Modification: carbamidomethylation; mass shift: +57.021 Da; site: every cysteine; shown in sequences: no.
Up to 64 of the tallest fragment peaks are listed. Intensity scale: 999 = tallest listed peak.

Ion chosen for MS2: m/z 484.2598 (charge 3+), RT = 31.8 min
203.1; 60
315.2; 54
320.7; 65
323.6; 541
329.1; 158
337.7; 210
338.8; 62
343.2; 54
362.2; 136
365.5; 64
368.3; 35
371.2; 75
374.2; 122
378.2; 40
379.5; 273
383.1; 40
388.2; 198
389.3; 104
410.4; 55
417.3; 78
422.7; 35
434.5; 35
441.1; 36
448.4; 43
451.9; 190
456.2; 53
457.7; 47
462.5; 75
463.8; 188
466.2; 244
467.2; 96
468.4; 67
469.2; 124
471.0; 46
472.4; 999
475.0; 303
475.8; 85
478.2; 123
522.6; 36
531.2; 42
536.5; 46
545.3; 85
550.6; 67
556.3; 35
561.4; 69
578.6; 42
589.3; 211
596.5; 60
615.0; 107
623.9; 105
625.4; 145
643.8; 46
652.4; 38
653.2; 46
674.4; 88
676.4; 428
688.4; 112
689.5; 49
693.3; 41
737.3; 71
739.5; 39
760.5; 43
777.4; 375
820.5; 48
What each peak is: 362.2 (y3 +TNK), 589.3 (y5 +NL), 676.4 (y6 +S), 777.4 (y7 +T), 623.9 (y11++), 561.4 (b5), 674.4 (b6 +L), 337.7 (b6++), 388.2 (b7++ +T), 545.3 (b10++ +SNL), 615.0 (y11-H2O++), 688.4 (y12-H2O++), 315.2 (b3-H2O)
Candidates, best first:
1) GFKNNLTSNLTNK (confidence 99%)
Molecular formula: C62H103N19O21
Calculated monoisotopic mass: 1449.7576 Da
Precursor error: -0.0 ppm
Matched intensity: 28%
Protein: Uncharacterized protein (NWMN_0948, A0A0H3KFN5)
Location: 2-14
Observed mass: 1449.758 Da
Residues the ladder does not order: G1-F2, K3-N5, N9-L10, T11-K13

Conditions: The material is from Staphylococcus aureus subsp. aureus str. Newman. Recorded for this sample: strain: Newman; material: cells; medium: chemically defined medium without methionine; treatment: methionine addition after methionine deprivation; dose: 10 mM methionine; time: 240 min after methionine addition; method: Orbitrap Elite, label-free. Enzyme: trypsin. MS2 fragmentation method: CID. Fragment tolerance: 0.5 m/z.